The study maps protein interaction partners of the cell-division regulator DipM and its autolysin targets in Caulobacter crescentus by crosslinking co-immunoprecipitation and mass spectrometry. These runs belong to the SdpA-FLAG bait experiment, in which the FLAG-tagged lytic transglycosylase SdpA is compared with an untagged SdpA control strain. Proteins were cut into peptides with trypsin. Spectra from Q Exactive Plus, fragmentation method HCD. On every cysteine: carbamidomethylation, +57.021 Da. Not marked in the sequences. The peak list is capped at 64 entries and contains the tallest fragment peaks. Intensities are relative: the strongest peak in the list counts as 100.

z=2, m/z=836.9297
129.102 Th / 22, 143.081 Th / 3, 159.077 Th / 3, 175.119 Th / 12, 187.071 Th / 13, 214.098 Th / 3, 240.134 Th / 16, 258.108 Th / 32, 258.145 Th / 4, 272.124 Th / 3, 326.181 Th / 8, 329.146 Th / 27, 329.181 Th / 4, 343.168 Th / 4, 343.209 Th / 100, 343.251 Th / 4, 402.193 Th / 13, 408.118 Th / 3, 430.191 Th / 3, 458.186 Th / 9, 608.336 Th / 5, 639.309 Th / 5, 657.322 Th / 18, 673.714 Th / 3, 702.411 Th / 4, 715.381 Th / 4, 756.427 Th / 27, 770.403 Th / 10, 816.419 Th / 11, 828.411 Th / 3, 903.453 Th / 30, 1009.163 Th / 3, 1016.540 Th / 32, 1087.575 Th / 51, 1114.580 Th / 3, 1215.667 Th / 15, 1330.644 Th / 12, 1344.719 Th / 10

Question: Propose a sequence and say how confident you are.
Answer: DAAAEKALSTSGLDPAR
Posterior probability: 0.99
Other possibilities: -

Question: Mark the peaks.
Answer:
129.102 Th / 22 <?>, 143.081 Th / 3 <AA internal>, 159.077 Th / 3 <a2>, 175.119 Th / 12 <y1>, 187.071 Th / 13 <b2>, 214.098 Th / 3 <?>, 240.134 Th / 16 <EK-H2O internal>, 258.108 Th / 32 <b3>, 258.145 Th / 4 <EK internal>, 272.124 Th / 3 <AAE internal>, 326.181 Th / 8 <y3-NH3>, 329.146 Th / 27 <b4>, 329.181 Th / 4 <AEK internal>, 343.168 Th / 4 <?>, 343.209 Th / 100 <y3>, 343.251 Th / 4 <?>, 402.193 Th / 13 <?>, 408.118 Th / 3 <?>, 430.191 Th / 3 <a5>, 458.186 Th / 9 <b5>, 608.336 Th / 5 <y12²⁺>, 639.309 Th / 5 <b7-H2O>, 657.322 Th / 18 <b7>, 673.714 Th / 3 <?>, 702.411 Th / 4 <?>, 715.381 Th / 4 <y7>, 756.427 Th / 27 <?>, 770.403 Th / 10 <b8>, 816.419 Th / 11 <y8>, 828.411 Th / 3 <parent-NH3²⁺>, 903.453 Th / 30 <y9>, 1009.163 Th / 3 <?>, 1016.540 Th / 32 <y10>, 1087.575 Th / 51 <y11>, 1114.580 Th / 3 <?>, 1215.667 Th / 15 <y12>, 1330.644 Th / 12 <b14>, 1344.719 Th / 10 <y13>

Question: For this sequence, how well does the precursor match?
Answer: The calculated m/z is 836.9287, so the error is +1.2 ppm.